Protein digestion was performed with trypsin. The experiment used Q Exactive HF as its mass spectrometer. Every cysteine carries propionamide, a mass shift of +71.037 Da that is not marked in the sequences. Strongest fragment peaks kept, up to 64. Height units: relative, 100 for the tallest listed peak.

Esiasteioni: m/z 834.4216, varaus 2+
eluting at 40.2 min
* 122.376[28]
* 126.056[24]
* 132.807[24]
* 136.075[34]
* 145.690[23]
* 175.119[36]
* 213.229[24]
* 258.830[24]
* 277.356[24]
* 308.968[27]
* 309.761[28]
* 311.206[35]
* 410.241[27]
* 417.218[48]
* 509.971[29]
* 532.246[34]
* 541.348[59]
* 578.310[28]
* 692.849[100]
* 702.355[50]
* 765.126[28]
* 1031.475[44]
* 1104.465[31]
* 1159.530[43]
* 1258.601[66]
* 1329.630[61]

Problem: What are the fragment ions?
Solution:
175.119 y1
417.218 y3
532.246 y4
702.355 y6
1031.475 y9
1159.530 y10
1258.601 y11
1329.630 y12
410.241 b5

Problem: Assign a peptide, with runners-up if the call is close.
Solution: AGPIAVQEAEAVDNQR (prob. 0.99)

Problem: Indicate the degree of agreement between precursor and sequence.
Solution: The calculated m/z comes out at 834.4210, for an error of +0.7 ppm.

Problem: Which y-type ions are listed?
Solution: y1, y3, y4, y6, y9, y10, y11 and y12.

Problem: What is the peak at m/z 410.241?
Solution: m/z 410.241: b5, the first 5 residues (AGPIA), charge 1+.

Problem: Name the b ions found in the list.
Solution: b5.